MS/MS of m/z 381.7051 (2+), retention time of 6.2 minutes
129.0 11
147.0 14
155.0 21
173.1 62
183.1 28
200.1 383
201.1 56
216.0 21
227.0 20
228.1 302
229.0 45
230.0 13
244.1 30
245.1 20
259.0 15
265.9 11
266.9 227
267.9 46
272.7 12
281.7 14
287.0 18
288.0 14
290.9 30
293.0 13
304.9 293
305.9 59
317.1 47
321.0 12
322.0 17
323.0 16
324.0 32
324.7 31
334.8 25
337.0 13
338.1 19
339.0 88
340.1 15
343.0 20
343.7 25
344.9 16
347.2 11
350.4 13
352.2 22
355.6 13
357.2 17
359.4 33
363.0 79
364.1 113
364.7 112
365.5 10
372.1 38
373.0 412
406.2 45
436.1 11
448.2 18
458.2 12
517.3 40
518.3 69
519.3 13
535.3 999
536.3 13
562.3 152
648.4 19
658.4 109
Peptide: NIETGTK
Posterior probability: 0.95
Other possibilities: none
Modified residues: none; Formula: C31H55N9O13; Explained intensity: 59%; Protein: Elongation factor P (efp, A0A1E7YMT0); Location: 44-50; Species: Acidithiobacillus caldus; Order taken from the database: N1-I2, G5-K7
Explained peaks: {"304.9": "y3+", "406.2": "y4+", "535.3": "y5+", "228.1": "b2+", "517.3": "y5-H2O+", "518.3": "y5-NH3+", "339.0": "b3-H2O+", "200.1": "a2+", "373.0": "precursor-H2O++", "519.3": "y5-NH3+ iso1", "536.3": "y5+ iso1"}

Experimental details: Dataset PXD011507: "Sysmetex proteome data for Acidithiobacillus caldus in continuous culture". Source species: Acidithiobacillus caldus. Sample details: strain: DSM 8584; genome: GCF_000175575.2; setting: axenic continuous culture, 38 °C; medium: Mackintosh basal salt medium with 5 mM potassium tetrathionate, pH 2.0. The peptides come from proteins digested with trypsin. Mass spectrometer LTQ Orbitrap Elite, fragmentation CID. Expect fragment mass errors of up to 0.5 m/z.